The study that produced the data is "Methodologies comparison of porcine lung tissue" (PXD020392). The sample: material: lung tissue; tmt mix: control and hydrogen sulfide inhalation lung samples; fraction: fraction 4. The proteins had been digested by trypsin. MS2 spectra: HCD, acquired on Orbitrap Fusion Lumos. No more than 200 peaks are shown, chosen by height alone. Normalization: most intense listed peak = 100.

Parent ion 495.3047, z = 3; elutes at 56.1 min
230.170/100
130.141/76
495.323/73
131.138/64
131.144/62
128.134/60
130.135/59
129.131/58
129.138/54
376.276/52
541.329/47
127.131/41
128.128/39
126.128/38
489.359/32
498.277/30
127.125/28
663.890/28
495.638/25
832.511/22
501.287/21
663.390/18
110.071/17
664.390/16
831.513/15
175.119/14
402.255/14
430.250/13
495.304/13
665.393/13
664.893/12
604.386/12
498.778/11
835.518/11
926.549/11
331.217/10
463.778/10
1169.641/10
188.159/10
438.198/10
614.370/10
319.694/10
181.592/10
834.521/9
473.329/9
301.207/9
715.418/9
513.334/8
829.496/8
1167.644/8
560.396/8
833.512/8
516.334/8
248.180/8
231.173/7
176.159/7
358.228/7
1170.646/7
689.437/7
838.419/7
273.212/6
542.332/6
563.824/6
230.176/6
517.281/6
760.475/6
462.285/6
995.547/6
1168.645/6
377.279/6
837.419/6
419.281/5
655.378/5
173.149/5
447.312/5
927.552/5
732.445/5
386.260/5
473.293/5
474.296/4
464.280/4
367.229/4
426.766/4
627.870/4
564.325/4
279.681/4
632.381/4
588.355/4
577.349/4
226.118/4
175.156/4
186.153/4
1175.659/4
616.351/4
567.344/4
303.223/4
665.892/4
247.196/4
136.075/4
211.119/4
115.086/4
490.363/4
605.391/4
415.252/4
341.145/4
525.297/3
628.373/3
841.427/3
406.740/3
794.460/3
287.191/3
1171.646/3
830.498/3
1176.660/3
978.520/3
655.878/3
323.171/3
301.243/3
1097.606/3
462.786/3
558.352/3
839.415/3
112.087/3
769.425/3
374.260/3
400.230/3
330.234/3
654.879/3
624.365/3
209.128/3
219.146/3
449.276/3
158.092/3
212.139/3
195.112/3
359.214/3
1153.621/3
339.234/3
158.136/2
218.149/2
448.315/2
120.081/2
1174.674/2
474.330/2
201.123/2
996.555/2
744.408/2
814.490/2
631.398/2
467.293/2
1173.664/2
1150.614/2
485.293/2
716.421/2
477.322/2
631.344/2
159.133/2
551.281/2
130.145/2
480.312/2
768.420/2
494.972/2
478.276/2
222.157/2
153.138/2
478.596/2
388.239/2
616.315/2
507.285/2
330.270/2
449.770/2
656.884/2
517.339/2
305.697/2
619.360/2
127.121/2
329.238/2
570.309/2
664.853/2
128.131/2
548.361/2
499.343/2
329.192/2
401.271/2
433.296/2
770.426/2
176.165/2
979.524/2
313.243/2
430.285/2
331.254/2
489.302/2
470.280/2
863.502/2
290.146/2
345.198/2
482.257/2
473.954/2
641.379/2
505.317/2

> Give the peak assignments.
tag ion (230.170), reporter (130.141), reporter (131.138), reporter (131.144), reporter (128.134), reporter (130.135), reporter (129.131), reporter (129.138), y1 (376.276), b3-NH3 (541.329), reporter (127.131), reporter (128.128), reporter (126.128), y2 (489.359), b7++ (498.277), reporter (127.125), b2 (402.255), precursor+++ (495.304), y3 (604.386), b7++ 13C (498.778), y6 (926.549), b1 (331.217), y6++ (463.778), int PPQD (438.198), b4-NH3++ (319.694), y4-NH3 (715.418), y5 (829.496), tag ion 13C (231.173), b3-NH3 13C (542.332), b7 (995.547), y1 13C (377.279), y6 13C (927.552), y4 (732.445), y6++ 13C (464.280), b3++ (279.681), y8++ (577.349), a1 (303.223), y2 13C (490.363), y3 13C (605.391), y5++ (415.252), int PQD (341.145), y5-NH3++ (406.740), y5 13C (830.498), b7-NH3 (978.520), int PPQ (323.171), b3 (558.352), immonium R-NH3 (112.087), a2 (374.260), b7 13C (996.555), y4-NH3 13C (716.421), int PPQDL (551.281), reporter (130.145), reporter (127.121), reporter (128.131), b7-NH3 13C (979.524), precursor-H2O+++ (489.302)

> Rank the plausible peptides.
[+229.1629]-TARPPQDLK[+229.1629]
Match confidence: 99%
Runners-up: none in contention

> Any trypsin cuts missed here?
None were missed.

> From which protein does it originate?
Leucine-rich repeat-containing protein 47 (A0A8D1ZCI9), residues 390 to 398; the same sequence is also encoded elsewhere (other genes: 4).

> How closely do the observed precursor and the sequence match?
The calculated m/z is 495.3047, so the error is -0.1 ppm.

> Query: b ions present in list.
b1, b2, b3 and b7.